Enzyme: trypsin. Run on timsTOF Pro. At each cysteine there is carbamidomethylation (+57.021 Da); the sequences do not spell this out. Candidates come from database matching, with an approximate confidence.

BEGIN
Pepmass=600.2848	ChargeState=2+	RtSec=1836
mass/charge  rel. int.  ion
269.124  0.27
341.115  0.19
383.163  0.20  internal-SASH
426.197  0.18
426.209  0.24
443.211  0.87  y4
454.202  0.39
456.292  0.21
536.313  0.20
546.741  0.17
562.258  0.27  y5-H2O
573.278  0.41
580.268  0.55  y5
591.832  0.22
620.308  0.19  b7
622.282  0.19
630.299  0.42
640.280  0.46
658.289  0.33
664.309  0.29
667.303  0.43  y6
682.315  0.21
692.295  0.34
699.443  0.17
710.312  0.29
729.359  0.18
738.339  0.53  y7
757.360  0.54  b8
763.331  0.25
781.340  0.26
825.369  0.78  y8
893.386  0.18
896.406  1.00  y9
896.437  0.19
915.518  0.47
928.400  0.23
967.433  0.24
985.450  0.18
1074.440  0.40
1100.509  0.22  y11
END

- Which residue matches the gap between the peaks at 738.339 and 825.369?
  Spacing 87.030 -> serine (S), residue mass 87.032.

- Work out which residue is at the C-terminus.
  Proline (P)

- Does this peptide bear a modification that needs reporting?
  Negative.

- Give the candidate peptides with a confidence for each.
  VGFASASHPTEP
Probability: 99%